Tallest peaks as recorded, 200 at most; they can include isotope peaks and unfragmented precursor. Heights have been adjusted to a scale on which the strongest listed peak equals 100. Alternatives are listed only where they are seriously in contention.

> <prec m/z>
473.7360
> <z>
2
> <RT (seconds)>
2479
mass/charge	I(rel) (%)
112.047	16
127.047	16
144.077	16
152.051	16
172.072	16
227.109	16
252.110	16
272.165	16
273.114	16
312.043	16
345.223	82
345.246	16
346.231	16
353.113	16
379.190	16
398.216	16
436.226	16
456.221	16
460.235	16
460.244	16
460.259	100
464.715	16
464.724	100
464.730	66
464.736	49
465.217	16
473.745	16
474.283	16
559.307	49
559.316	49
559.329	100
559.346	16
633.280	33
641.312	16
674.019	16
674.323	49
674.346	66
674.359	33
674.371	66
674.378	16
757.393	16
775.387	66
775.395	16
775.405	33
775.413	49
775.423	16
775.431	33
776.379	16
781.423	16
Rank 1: GNTDVDGLR
Confidence: 99%
Chemical formula: C37H63N13O16; Calculated mass: 945.4516 Da; Mass error: +6.2 ppm; Intensity explained: 25%; Bond coverage: 5 of 8; Protein's organism: Chlamydomonas reinhardtii; Measured neutral mass: 945.457 Da; Specificity: one end was not made by the enzyme; Order taken from the database: G1-N2, G7-R9
Annotated peaks: y3 at 345.223; parent-H2O++ at 464.730; y6 at 674.346; y5 at 559.316; a2 at 144.077; b2 at 172.072; b3 at 273.114; y7-H2O++ at 379.190; y4 at 460.244; parent-NH3++ at 465.217; y7-H2O at 757.393; y7 at 775.395

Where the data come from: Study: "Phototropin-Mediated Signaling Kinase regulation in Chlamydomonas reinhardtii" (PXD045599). The sample under study is from Chlamydomonas reinhardtii. The protein sample was treated with trypsin for digestion. The mass spectrometer was TripleTOF 5600.